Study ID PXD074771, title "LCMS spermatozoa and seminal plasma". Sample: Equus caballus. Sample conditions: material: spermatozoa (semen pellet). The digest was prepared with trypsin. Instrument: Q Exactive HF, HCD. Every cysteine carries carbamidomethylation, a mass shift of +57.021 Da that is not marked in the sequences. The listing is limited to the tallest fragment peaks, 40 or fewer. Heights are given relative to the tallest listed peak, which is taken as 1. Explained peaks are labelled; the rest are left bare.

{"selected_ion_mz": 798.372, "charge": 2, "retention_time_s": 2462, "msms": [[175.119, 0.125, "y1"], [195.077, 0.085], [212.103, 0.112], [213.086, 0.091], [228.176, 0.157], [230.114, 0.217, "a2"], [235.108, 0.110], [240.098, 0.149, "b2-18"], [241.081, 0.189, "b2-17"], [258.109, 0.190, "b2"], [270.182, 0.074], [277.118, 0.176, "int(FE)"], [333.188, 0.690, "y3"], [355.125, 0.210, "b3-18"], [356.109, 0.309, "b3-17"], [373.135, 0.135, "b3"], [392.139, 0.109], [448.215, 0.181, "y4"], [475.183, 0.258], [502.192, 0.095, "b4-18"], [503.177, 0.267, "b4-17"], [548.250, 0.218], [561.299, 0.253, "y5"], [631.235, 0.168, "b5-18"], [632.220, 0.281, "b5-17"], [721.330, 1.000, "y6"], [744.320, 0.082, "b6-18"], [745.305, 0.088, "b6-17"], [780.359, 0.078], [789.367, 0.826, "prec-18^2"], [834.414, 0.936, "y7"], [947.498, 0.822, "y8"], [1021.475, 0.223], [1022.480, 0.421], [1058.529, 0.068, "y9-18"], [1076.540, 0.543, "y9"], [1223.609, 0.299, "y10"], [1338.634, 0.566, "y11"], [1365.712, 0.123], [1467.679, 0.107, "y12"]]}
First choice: QEDFELLCLDGTR [secure, 99%]
Chemical formula: C67H106N18O25S
Theoretical neutral mass: 1594.7297 Da
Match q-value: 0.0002
Protein: Lactotransferrin (LTF, O77811)
Residues: 572-584
Protein's organism: Equus caballus
Precursor neutral mass: 1594.729 Da
Residues the ladder does not order: G11-T12